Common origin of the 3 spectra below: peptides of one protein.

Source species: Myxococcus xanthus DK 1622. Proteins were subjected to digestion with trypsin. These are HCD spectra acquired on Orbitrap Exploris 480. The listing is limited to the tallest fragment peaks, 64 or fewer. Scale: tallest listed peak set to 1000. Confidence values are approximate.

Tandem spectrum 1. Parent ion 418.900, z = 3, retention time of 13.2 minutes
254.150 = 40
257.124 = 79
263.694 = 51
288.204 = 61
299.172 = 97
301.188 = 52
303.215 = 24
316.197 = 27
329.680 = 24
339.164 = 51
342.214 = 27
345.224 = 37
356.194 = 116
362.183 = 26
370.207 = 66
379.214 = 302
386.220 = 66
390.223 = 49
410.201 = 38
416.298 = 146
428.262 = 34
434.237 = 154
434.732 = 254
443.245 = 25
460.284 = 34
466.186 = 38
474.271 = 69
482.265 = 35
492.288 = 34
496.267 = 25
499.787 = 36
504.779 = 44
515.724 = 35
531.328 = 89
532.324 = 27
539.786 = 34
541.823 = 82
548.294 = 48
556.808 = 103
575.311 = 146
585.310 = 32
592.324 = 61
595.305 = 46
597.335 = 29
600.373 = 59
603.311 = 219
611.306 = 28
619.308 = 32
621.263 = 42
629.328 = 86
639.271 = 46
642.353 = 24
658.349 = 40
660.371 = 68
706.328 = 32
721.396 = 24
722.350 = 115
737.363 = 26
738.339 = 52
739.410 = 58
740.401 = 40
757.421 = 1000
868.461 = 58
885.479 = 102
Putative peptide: AANLQPEDLRK (confident)
Ion assignments: [(257.124, "b3"), (299.172, "internal ANL"), (303.215, "y2"), (342.214, "a4"), (356.194, "internal NLQ"), (370.207, "b4"), (379.214, "y6^2+"), (416.298, "y3"), (434.237, "y7-H2O^2+"), (434.732, "y7-NH3^2+"), (443.245, "y7^2+"), (499.787, "y8^2+"), (531.328, "y4"), (548.294, "y9-NH3^2+"), (556.808, "y9^2+"), (592.324, "y10^2+"), (642.353, "y5-H2O"), (660.371, "y5"), (739.410, "y6-H2O"), (740.401, "y6-NH3"), (757.421, "y6"), (868.461, "y7-NH3"), (885.479, "y7")]

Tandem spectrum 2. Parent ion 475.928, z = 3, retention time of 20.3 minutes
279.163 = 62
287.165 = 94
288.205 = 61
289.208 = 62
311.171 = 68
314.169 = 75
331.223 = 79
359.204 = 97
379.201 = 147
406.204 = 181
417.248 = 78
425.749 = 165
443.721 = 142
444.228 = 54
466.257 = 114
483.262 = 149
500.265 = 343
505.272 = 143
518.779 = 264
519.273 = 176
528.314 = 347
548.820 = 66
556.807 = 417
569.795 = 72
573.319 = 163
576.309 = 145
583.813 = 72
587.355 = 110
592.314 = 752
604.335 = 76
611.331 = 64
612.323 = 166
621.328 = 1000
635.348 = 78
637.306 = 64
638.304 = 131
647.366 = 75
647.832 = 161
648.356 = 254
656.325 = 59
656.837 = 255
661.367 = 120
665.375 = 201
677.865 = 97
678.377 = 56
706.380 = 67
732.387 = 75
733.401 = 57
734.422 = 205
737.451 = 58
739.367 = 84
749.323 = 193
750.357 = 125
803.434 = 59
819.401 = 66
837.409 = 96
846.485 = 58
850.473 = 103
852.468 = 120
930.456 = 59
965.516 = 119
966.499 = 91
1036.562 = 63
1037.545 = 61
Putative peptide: ALEIIEAEPERR (confident)
Ion assignments: [(279.163, "y4^2+"), (314.169, "b3"), (331.223, "y2"), (379.201, "y6^2+"), (443.721, "y7^2+"), (500.265, "y8^2+"), (556.807, "y9^2+"), (612.323, "y10-H2O^2+"), (621.328, "y10^2+"), (677.865, "y11^2+"), (966.499, "b9")]
Probable second peptide in the scan: HYYDIGVAVSGSR (3+), giving y4 406.204, y5 505.272, y6 576.309, b6 749.323

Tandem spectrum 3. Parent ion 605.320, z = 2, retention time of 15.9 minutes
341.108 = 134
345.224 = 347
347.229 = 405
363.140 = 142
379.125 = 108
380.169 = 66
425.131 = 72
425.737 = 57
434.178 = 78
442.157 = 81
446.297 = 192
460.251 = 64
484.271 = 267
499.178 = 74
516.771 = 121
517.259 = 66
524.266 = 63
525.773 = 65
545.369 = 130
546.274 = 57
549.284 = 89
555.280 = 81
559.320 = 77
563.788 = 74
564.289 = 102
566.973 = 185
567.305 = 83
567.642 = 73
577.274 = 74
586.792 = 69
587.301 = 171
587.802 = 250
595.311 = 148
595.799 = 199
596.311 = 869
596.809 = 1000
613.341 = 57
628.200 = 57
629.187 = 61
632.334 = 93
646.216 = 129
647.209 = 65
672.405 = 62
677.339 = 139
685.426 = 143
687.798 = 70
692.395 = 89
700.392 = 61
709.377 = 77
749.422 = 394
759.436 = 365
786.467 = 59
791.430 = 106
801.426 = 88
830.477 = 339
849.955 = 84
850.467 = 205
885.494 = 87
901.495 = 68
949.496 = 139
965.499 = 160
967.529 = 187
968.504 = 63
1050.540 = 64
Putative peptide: QNHASLVDGIR (confident)
Ion assignments: [(345.224, "y3"), (363.140, "b3-NH3"), (380.169, "b3"), (434.178, "b4-NH3"), (460.251, "y4"), (484.271, "y9^2+"), (559.320, "y5"), (596.311, "parent-H2O^2+"), (596.809, "parent-NH3^2+"), (672.405, "y6"), (759.436, "y7"), (830.477, "y8"), (967.529, "y9")]

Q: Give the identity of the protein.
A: Aminotransferase, class II (MXAN_3748, Q1D5Z3).

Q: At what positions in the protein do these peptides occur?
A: QNHASLVDGIR (134-144), ALEIIEAEPERR (285-296), AANLQPEDLRK (465-475).

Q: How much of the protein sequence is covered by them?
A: 7% of the sequence (34 out of 512 residues).